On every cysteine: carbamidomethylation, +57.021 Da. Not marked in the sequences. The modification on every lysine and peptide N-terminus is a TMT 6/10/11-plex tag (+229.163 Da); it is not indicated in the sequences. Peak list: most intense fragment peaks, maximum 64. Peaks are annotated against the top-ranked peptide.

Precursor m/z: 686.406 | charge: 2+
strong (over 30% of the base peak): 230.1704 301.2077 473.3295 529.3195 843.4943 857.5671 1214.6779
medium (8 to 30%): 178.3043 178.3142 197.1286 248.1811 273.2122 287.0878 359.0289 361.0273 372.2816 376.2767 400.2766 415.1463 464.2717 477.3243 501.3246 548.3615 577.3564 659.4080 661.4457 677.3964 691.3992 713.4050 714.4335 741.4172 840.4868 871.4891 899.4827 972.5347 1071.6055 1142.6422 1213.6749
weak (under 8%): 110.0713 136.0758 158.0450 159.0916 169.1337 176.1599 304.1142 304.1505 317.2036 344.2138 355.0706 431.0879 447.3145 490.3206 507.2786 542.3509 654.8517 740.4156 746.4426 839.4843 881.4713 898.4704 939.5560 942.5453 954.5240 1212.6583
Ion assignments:
- y(2), 473.3295
- intact tag, 230.1704
- y(5), 843.4943
- b(3), 529.3195
- b(1), 301.2077
- b(2), 400.2766
- y(1), 376.2767
- b(6), 899.4827
- a(6), 871.4891
- a(3), 501.3246
- b(5), 713.4050
- y(6), 972.5347
- precursor-H2O++, 677.3964
- y(3), 659.4080
- a(1), 273.2122
- a(2), 372.2816
- y(7), 1071.6055
- b(6)-H2O, 881.4713
- y(6)-H2O, 954.5240
- y(4), 746.4426
- imm W, 159.0916
Matches: {"AVEPSWPK": 0.99}
Share of listed intensity explained: 53%
Cleavages seen: 7 of 7
Neutral mass: 1370.797 Da
Order not shown by the fragments: none

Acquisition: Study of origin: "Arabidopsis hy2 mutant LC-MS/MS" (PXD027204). Origin (species): Arabidopsis thaliana. Recorded for this sample: strain: Col-4; material: seedlings; genotype: wild type; medium: half-strength Murashige and Skoog, 1% sucrose, agar; fraction: 5. Proteins were cut into peptides with trypsin. Spectra were recorded on Orbitrap Fusion Lumos using HCD fragmentation.